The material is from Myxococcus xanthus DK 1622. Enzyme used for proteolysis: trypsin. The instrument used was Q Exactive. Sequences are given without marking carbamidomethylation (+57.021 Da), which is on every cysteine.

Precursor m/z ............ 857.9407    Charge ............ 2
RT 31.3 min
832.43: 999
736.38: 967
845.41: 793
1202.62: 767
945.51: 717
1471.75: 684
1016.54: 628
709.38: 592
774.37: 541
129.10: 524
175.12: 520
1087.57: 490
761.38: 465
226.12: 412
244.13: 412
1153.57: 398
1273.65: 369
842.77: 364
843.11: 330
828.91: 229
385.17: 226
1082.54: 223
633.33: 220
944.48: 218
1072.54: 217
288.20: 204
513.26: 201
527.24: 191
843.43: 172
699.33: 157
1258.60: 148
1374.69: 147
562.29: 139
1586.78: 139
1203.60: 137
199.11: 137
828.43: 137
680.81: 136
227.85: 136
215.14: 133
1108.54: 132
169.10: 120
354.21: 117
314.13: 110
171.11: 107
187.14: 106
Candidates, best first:
- KDPTADAALAQASQTAR, probability 0.99
PTMs: none
Molecular formula: C70H119N23O27
Error: +1.3 ppm
Protein: Conserved domain protein (MXAN_0751, Q1DEA6)
Taxon: Myxococcus xanthus
Peak annotations: y1+ (175.12), y5+ (562.29), y6+ (633.33), y7+ (761.38), y8+ (832.43), y9+ (945.51), y10+ (1016.54), y11+ (1087.57), y12+ (1202.62), y13+ (1273.65), y14+ (1374.69), y15+ (1471.75), y15++ (736.38), y16+ (1586.78), b2+ (244.13), b5+ (513.26), b7+ (699.33), b11+ (1082.54), b12+ (1153.57), b2-H2O+ (226.12), internal PT-CO (171.11), internal PT (199.11), internal DPT (314.13), internal DPTA (385.17), internal PTADAA (527.24)
Probable second peptide in the scan: LTDQGEQVAGGELNER, charge 2, m/z 858.41; its peaks: b2+ (215.14), y7+ (774.37), y8+ (845.41), y9+ (944.48), y10+ (1072.54), y12+ (1258.60)